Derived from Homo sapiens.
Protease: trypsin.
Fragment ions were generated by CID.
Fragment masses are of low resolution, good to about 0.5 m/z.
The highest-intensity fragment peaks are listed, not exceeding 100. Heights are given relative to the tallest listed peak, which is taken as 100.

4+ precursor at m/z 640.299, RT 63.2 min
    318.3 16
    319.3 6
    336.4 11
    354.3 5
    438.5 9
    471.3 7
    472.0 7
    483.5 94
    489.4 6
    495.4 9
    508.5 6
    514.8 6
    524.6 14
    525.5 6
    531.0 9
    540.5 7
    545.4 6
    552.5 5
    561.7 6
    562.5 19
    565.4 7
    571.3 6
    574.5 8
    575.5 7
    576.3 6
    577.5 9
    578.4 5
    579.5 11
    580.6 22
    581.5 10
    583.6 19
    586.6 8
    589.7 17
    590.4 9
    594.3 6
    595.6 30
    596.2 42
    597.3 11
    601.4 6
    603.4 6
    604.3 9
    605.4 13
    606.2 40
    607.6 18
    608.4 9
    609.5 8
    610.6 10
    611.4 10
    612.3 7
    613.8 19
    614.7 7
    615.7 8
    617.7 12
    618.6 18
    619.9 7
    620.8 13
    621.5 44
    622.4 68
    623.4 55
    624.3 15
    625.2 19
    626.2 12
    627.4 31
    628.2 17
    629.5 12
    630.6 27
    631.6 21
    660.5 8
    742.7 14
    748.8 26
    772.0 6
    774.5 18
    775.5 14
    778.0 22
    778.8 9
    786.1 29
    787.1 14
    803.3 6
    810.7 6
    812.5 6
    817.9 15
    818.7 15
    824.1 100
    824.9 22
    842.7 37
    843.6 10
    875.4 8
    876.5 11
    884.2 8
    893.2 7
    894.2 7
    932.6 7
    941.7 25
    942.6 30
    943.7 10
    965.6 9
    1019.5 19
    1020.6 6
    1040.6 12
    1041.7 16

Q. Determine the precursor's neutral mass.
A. In daltons, 2557.167, from (m/z − 1.00728) × 4.

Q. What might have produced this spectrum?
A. {"ARPPQEDM(+15.99)TDREQLTNDKTPEA": "high"}

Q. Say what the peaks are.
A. 545.4 (y5), 660.5 (y6), 774.5 (y7), 875.4 (y8), 627.4 (y16 3+), 579.5 (b10 2+), 786.1 (b13 2+), 842.7 (b14 2+)

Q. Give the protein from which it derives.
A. Integrin alpha-8 (ITGA8, P53708), residues 1042 to 1063.